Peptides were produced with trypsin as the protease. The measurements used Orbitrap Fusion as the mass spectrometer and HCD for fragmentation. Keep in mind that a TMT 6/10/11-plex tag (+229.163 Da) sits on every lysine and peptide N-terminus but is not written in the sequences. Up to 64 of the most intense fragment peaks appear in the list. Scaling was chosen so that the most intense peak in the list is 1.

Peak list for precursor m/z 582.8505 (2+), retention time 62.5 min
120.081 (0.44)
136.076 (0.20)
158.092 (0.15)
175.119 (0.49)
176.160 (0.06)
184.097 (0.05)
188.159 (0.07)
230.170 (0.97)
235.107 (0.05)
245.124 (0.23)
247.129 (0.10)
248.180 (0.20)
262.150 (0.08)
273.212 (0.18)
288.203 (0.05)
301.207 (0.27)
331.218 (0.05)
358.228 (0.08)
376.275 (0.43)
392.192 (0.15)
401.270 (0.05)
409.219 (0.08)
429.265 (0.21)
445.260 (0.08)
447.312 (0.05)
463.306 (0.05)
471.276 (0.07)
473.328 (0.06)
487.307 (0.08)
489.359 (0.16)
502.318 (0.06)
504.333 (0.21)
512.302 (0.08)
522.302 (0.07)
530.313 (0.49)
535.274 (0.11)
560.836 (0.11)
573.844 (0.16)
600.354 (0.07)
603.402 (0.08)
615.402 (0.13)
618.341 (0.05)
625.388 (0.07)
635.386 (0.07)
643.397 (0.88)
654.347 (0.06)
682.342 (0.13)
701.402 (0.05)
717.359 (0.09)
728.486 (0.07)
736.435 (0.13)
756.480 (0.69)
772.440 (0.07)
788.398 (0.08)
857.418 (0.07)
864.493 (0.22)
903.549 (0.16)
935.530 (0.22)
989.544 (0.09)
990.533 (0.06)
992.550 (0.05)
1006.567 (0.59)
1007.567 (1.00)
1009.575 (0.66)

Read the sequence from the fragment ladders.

In neutral form, the 2+ precursor at m/z 582.8505 has a mass of 1163.686 Da.

Here is the y series, read from the C-terminus and starting from water plus a proton (19.018):
y1 175.119: +156.101 = R
y2 262.150: +87.031 = S
y3 409.219: +147.069 = F
y4 522.302: +113.083 = L/I
y5 635.386: +113.084 = L/I
y6 736.435: +101.049 = T
y7 864.493: +128.058 = Q
Difference between MH+ and the last y ion: 300.20 = A with the terminal +229.16

b ions in order from the N-terminus, measured from a proton (1.007):
b1 301.207: +300.200 = A with the terminal +229.16
b2 429.265: +128.058 = Q
b3 530.313: +101.048 = T
b4 643.397: +113.084 = L/I
b5 756.480: +113.083 = L/I
b6 903.549: +147.069 = F
Taking water and the last b ion from MH+ leaves 243.13 = a gap that may be R + S (this step gives no order)

The peptide in the match is AQTLLFSR, at 1163.687 Da by calculation. The steps do not tell L from I, so the letters chosen there are not shown by the ladders.

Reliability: 99%
Fragment annotation:
- y1, 175.119
- y2, 262.150
- y3, 409.219
- y4, 522.302
- y5, 635.386
- y6, 736.435
- y7, 864.493
- b1, 301.207
- b2, 429.265
- b3, 530.313
- b4, 643.397
- b5, 756.480
- b6, 903.549
- y1-NH3, 158.092
- y2-NH3, 245.124
- y3-NH3, 392.192
- b3-H2O, 512.302
- b4-H2O, 625.388
- a1, 273.212
- a2, 401.270
- a3, 502.318
- a4, 615.402
- a5, 728.486
- prec-H2O 2+, 573.844
- internal FS, 235.107
- immonium F, 120.081
- cleaved tag, 230.170